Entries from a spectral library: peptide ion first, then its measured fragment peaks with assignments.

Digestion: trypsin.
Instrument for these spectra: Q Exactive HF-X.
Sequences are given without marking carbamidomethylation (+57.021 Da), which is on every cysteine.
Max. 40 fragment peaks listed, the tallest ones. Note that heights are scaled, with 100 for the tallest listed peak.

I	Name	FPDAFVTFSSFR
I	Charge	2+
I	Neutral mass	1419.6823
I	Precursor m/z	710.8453
|Peak m/z|Relative|label|
|:-:|:-:|:-:|
|101.0710|17||
|110.0710|17||
|120.0810|100|imm. F|
|129.1020|22||
|130.0860|9||
|133.0610|57||
|136.0760|29||
|147.1120|9||
|157.1330|9||
|159.0920|11||
|173.1280|11||
|175.1190|13|y1|
|185.1280|12||
|187.0710|14|DA internal|
|191.1180|9||
|204.0980|17||
|213.0870|20|PD internal|
|217.1340|11|a2|
|219.1490|11||
|235.1440|15||
|245.1280|7|b2|
|263.1390|12||
|275.1350|8||
|284.1240|22|PDA internal|
|288.1340|12||
|360.1550|9|b3|
|377.1810|13||
|403.1970|10|a4|
|431.1920|17|b4|
|643.3200|10|y5|
|676.3440|8||
|744.3670|37|y6|
|808.4310|23||
|825.9480|19||
|843.4340|32|y7|
|921.5170|11||
|990.5030|26|y8|
|1061.5400|18|y9|
|1107.5980|8||
|1176.5680|30|y10|
$$$$
Match confidence: very high, 99%

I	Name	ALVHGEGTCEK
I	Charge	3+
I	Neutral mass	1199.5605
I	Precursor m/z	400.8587
|Peak m/z|Relative|label|
|:-:|:-:|:-:|
|102.0550|29|imm. E|
|110.0720|78|imm. H|
|129.1030|73|y1-H2O|
|130.0870|41|y1-NH3|
|133.0430|26|imm. C(cam)|
|133.0760|45||
|147.1130|54|y1|
|154.5900|13||
|157.1340|100|a2|
|166.0610|23||
|185.1290|17|b2|
|201.0870|18||
|209.1400|13|VH-CO internal|
|220.1090|17||
|225.0980|22||
|234.6050|22||
|237.1350|44|VH internal|
|240.1350|13||
|243.1190|17||
|246.1270|20||
|248.6030|12||
|258.1450|35|y2-H2O|
|276.1560|21|y2|
|291.1470|42||
|299.6600|25||
|369.1580|11||
|375.2250|22||
|405.1870|14||
|436.1870|13|y3|
|459.1940|100|y8++|
|486.2580|13||
|491.2090|15||
|496.2000|21||
|504.2680|24||
|508.7270|26|y9++|
|575.3050|48||
|594.2550|15|y5|
|668.3190|47||
|780.3210|92|y7|
|848.4220|12||
$$$$
Match confidence: very high, 99%

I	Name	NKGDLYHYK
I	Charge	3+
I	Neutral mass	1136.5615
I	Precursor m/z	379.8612
|Peak m/z|Relative|label|
|:-:|:-:|:-:|
|110.0720|21|imm. H|
|129.1020|100|y1-H2O|
|130.0860|7|y1-NH3|
|136.0760|30|imm. Y|
|147.1130|10|y1|
|153.1020|5||
|157.0970|15||
|164.0820|9||
|175.1190|4||
|181.0970|5||
|184.1080|3||
|209.0920|8||
|212.1030|4||
|224.1210|4|y3++|
|226.1180|4|b2-NH3|
|245.0960|20||
|252.1340|3||
|269.6530|17||
|273.1350|4||
|288.2030|10||
|301.1290|14||
|301.6520|83||
|310.1760|9|y2|
|336.1710|3||
|341.1820|3||
|345.1750|4||
|358.2090|44||
|362.1960|4|y5++|
|362.6740|3||
|415.1930|4|b4|
|424.2200|3||
|447.2350|9|y3|
|448.2140|3|y7++|
|505.2440|5||
|538.2990|11||
|566.2940|3||
|587.2820|4||
|602.2970|37||
|610.2990|6|y4|
|723.3810|3|y5|
$$$$
Match confidence: very high, 98%

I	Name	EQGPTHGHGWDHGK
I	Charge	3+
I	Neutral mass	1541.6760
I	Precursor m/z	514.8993
|Peak m/z|Relative|label|
|:-:|:-:|:-:|
|102.0560|29|a1|
|110.0720|79|imm. H|
|127.0870|13||
|129.0660|75||
|129.1030|100|y1-H2O|
|130.0870|33|y1-NH3|
|147.0770|22||
|147.1130|46|y1|
|175.1190|14||
|195.0770|12||
|195.0880|26|HG internal|
|204.1350|41|y2|
|212.1040|22||
|213.0880|13||
|223.0720|14||
|240.0980|57|b2-H2O|
|258.1450|16||
|341.1940|56|y3|
|391.1720|18||
|399.6860|13||
|402.2830|13||
|429.1990|13|y12+++|
|429.5360|13|y12+++ isotope|
|447.2050|12|y8++|
|497.2190|18||
|503.2240|28||
|508.7550|19||
|508.8970|28|prec-H2O+++|
|553.2200|13||
|566.2590|15|y10++|
|592.7500|11|b11-H2O++|
|614.7850|16|y11++|
|617.2910|28||
|634.2890|17|y12-H2O++|
|634.7920|22|y12-H2O++ isotope|
|643.2960|71|y12++|
|690.2770|19||
|699.3230|38|y6|
|893.4050|24|y8|
|945.3980|15||
$$$$
Match confidence: very high, 99%

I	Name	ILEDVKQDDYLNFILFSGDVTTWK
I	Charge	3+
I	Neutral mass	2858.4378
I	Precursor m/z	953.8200
|Peak m/z|Relative|label|
|:-:|:-:|:-:|
|110.0710|11||
|120.0810|94|imm. F|
|129.1020|36|y1-H2O|
|130.0860|10|y1-NH3|
|136.0760|51|imm. Y|
|147.1130|19|y1|
|199.1800|59|a2|
|227.1750|48|b2|
|228.1340|17|LN internal|
|233.1650|19|FI-CO internal|
|234.1230|16|NF-CO internal|
|261.1590|13|FI internal|
|262.1180|14|NF internal|
|333.1920|32|y2|
|375.2020|16|LNF internal|
|434.2390|33|y3|
|457.2290|11|LEDV internal|
|471.2440|12|b4|
|535.2870|36|y4|
|570.3130|20|b5|
|596.2970|12||
|610.2950|15|b10++|
|634.3560|24|y5|
|650.2780|16||
|666.8380|10|b11++|
|723.8590|35|b12++|
|763.3610|18||
|797.3930|54|b13++|
|806.4030|47|y7|
|877.4040|12||
|893.4350|69|y8|
|1040.5031|100|y9|
|1056.5200|23|b9|
|1106.5000|11||
|1153.5880|94|y10|
|1219.5830|39|b10|
|1220.5620|26||
|1266.6700|25|y11|
|1332.6689|17|b11|
|1446.7111|16|b12|
$$$$
Match confidence: very high, 99%